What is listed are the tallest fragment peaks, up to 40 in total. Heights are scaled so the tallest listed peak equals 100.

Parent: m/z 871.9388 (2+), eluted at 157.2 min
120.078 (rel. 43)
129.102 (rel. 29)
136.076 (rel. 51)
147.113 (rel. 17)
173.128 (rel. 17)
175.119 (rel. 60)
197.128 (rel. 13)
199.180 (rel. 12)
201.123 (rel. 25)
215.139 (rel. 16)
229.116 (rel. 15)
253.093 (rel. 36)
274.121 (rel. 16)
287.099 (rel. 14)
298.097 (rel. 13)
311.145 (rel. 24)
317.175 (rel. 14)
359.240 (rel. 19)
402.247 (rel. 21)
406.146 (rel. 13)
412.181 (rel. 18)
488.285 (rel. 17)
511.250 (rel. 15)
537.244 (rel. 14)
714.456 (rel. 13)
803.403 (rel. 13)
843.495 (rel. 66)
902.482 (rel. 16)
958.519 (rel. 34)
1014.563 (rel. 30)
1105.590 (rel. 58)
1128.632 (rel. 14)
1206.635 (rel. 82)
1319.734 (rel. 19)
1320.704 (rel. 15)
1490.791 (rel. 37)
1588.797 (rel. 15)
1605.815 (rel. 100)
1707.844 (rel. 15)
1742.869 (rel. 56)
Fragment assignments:
immonium F: 120.078
y(1): 175.119
internal LT-H2O: 197.128
internal LT: 215.139
b(2): 253.093
internal N[Deamidated]GN: 287.099
y(3): 359.240
b(4)-H2O: 406.146
y(4): 488.285
b(5): 537.244
y(6): 714.456
y(14)^2: 803.403
y(7): 843.495
y(8): 958.519
y(9): 1105.590
y(10): 1206.635
y(11): 1319.734
y(13): 1490.791
y(14)-NH3: 1588.797
y(14): 1605.815
parent: 1742.869
First choice: HN[Deamidated]GNLTFDEIIEIAR
Confidence: 99%
Chemical formula: C76H119N21O26 | Calculated monoisotopic mass: 1741.8635 Da | Precursor mass error: -0.3 ppm | Explained intensity: 66% | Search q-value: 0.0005 | Protein match: Large ribosomal subunit protein uL11 (G4V9G5) | Location: 100-114 | Protein's organism: Schistosoma mansoni | Measured neutral mass: 1741.863 Da | Order not fixed by the main ion series: G3-N4, I13-A14

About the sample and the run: The sample was sourced from Schistosoma mansoni. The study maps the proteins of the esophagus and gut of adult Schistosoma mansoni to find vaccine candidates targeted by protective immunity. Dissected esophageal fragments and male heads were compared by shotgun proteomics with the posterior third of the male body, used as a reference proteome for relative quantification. Sample details: material: male head; time: adult, 45 days after mouse infection; sex: male. Proteolysis was carried out with trypsin.